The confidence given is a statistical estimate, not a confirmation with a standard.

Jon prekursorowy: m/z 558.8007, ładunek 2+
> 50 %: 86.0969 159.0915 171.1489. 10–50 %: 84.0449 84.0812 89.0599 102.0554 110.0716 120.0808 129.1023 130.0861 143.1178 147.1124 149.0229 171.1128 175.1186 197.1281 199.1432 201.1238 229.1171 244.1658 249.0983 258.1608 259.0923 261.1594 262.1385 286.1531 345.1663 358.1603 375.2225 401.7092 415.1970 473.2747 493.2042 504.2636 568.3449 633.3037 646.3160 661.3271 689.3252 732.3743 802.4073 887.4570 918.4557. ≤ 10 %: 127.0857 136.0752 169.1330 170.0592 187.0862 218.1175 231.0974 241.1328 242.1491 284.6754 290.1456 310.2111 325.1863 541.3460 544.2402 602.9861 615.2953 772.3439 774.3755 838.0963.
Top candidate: VVWVEELDK, low, 50%; else VVWVEEIDK, low, 50%
Observed mass: 1115.587 Da
Fragment annotation for the first candidate: 147.1124 (y(1)), 262.1385 (y(2)), 375.2225 (y(3)), 504.2636 (y(4)), 633.3037 (y(5)), 732.3743 (y(6)), 918.4557 (y(7)), 199.1432 (b(2)), 129.1023 (y(1)-18), 130.0861 (y(1)-17), 615.2953 (y(5)-18), 171.1489 (a(2)), 201.1238 (int. VE-28), 229.1171 (int. VE), 231.0974 (int. EE-28), 258.1608 (int. VW-28), 259.0923 (int. EE), 286.1531 (int. VW), 358.1603 (int. VEE), 415.1970 (int. WVE), 544.2402 (int. WVEE), 84.0449 (imm. E-18), 84.0812 (imm. K-17), 86.0969 (imm. L/I), 102.0554 (imm. E), 159.0915 (imm. W)

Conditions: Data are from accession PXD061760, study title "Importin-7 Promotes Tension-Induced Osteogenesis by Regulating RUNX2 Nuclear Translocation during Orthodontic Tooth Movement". Organism of origin: Rattus norvegicus. The peptides come from proteins digested with trypsin. Mass spectrometer used: Q Exactive. Charge deconvolution was applied to those fragments whose charge was readable.